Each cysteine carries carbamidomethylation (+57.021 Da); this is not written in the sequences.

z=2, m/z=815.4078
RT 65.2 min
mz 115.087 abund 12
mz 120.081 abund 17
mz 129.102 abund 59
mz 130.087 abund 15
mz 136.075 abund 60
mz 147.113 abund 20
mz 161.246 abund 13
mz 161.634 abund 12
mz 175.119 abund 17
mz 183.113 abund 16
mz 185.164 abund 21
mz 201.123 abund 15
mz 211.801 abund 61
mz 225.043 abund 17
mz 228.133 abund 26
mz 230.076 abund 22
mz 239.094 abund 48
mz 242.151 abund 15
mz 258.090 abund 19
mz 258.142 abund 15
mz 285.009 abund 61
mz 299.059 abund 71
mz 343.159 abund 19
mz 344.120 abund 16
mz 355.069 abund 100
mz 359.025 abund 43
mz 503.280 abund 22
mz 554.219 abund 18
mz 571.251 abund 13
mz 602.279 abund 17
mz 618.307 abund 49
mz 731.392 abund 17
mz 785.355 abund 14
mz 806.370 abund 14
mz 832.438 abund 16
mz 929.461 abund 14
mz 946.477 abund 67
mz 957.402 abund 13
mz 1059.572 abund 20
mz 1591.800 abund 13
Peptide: INDNNINTIDDLQK (99%)
Formula: C67H112N20O27; Explained intensity: 36%; Bonds covered: 9 of 13; Measured neutral mass: 1628.801 Da
Matched peaks:
mz 115.087 abund 12 <?>
mz 120.081 abund 17 <?>
mz 129.102 abund 59 <y1-H2O>
mz 130.087 abund 15 <y1-NH3>
mz 136.075 abund 60 <?>
mz 147.113 abund 20 <y1>
mz 161.246 abund 13 <?>
mz 161.634 abund 12 <?>
mz 175.119 abund 17 <?>
mz 183.113 abund 16 <?>
mz 185.164 abund 21 <?>
mz 201.123 abund 15 <?>
mz 211.801 abund 61 <?>
mz 225.043 abund 17 <?>
mz 228.133 abund 26 <b2>
mz 230.076 abund 22 <?>
mz 239.094 abund 48 <?>
mz 242.151 abund 15 <?>
mz 258.090 abund 19 <?>
mz 258.142 abund 15 <y2-NH3>
mz 285.009 abund 61 <?>
mz 299.059 abund 71 <?>
mz 343.159 abund 19 <b3>
mz 344.120 abund 16 <NDN internal>
mz 355.069 abund 100 <?>
mz 359.025 abund 43 <?>
mz 503.280 abund 22 <y4>
mz 554.219 abund 18 <b5-NH3>
mz 571.251 abund 13 <b5>
mz 602.279 abund 17 <?>
mz 618.307 abund 49 <y5>
mz 731.392 abund 17 <y6>
mz 785.355 abund 14 <?>
mz 806.370 abund 14 <?>
mz 832.438 abund 16 <y7>
mz 929.461 abund 14 <y8-NH3>
mz 946.477 abund 67 <y8>
mz 957.402 abund 13 <?>
mz 1059.572 abund 20 <y9>
mz 1591.800 abund 13 <?>

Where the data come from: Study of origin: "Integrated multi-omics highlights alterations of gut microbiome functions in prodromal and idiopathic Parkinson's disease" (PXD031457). Fecal proteins reduced (DTT), alkylated (iodoacetamide), SP3 bead clean-up, trypsin digestion, two peptide elution fractions; nanoLC on Acclaim PepMap C18 coupled via TriVersa NanoMate to Q Exactive HF, full MS 350-1550 m/z at 120,000 resolution, label-free. Experimental condition: organism: human gut metagenome; material: feces. Proteins were proteolysed with trypsin. Analysis was carried out on Q Exactive HF.